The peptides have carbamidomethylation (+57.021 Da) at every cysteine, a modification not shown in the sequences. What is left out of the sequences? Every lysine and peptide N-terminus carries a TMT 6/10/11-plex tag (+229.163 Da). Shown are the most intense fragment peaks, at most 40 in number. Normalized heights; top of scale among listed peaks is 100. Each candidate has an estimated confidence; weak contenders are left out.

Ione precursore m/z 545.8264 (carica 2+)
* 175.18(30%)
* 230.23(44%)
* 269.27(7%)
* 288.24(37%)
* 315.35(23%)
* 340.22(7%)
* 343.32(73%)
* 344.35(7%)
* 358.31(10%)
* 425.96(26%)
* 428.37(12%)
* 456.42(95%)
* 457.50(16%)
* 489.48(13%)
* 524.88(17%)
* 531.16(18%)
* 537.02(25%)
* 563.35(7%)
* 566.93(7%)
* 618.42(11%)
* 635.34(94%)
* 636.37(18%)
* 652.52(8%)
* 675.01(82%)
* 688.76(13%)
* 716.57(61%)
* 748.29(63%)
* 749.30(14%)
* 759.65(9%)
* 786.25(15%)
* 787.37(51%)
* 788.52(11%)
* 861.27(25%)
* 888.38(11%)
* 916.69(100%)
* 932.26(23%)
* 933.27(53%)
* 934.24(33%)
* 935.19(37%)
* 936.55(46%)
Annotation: y1 at 175.18 | a1 at 315.35 | b1 at 343.32 | y3-NH3 at 358.31 | a2 at 428.37 | b2 at 456.42 | b2 M+1 at 457.50 | parent-H2O 2+ at 537.02 | y5-NH3 at 618.42 | y5 at 635.34 | y5 M+1 at 636.37 | b4 at 716.57 | y6 at 748.29 | y6 M+1 at 749.30 | b6 at 916.69
Candidate sequences:
1. LLPYAER: 0.99
Chemical formula: C48[13C]4H84N11[15N]O13 | Theoretical neutral mass: 1089.6385 Da | Explained intensity: 51% | Bonds covered: 4 of 6 | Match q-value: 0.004 | Source protein: Proteasome activator complex subunit 4 (PSME4, Q14997) | Residues: 37-43 | Precursor neutral mass: 1089.638 Da | Stretches of unproven order: P3-Y4, A5-E6

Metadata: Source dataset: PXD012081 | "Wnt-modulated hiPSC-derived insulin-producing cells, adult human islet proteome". organism=Homo sapiens. Sample details: run type: fraction series; material: hiPSC-derived pancreatic endocrine cells and adult pancreatic islets (mixed in TMT pool); extract: basic pH reversed-phase peptide fraction. Protease used: trypsin. The peptide ions were fragmented by CID; the mass spectrometer was Orbitrap Fusion. MS2 resolution: low (0.5 m/z tolerance).